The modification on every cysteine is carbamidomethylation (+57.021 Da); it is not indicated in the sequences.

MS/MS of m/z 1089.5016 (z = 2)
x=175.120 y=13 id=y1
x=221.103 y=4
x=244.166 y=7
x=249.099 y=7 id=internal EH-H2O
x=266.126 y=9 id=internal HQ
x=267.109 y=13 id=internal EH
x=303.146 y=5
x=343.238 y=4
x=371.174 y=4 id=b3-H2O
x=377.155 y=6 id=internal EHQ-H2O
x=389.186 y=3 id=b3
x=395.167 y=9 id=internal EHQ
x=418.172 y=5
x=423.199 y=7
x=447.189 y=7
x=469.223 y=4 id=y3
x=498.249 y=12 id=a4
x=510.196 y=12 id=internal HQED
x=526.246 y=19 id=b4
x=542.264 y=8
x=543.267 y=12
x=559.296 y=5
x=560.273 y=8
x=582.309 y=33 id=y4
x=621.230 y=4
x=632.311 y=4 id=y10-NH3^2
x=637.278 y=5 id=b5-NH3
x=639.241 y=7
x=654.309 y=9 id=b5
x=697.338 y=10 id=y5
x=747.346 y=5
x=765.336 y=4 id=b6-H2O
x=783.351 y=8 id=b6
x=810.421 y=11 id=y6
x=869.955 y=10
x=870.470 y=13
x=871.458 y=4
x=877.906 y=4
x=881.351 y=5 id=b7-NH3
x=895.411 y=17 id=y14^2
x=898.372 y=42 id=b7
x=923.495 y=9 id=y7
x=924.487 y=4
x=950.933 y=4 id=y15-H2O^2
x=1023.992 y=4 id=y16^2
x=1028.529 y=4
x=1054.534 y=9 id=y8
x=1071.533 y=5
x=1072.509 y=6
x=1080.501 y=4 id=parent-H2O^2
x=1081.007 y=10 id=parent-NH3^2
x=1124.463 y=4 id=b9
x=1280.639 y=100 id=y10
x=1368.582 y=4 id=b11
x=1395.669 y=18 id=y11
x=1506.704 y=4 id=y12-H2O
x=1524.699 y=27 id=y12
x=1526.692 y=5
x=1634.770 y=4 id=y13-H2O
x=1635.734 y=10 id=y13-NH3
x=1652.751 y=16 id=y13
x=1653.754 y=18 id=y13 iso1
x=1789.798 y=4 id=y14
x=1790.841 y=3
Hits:
  MKEHQEDPEMLIDLMYR | almost certain
Formula: C93H148N24O30S3; Calculated monoisotopic mass: 2176.9955 Da; Precursor error: -3.2 ppm; Explained intensity: 78%; Bond coverage: 13 of 16; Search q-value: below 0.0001; Order not fixed by the main ion series: K2-E3, P8-E9, M15-Y16

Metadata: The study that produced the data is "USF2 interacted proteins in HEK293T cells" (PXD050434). This sample is of Homo sapiens origin. Enzymatic digestion was performed using trypsin. MS/MS on Orbitrap Exploris 240, fragmentation by HCD.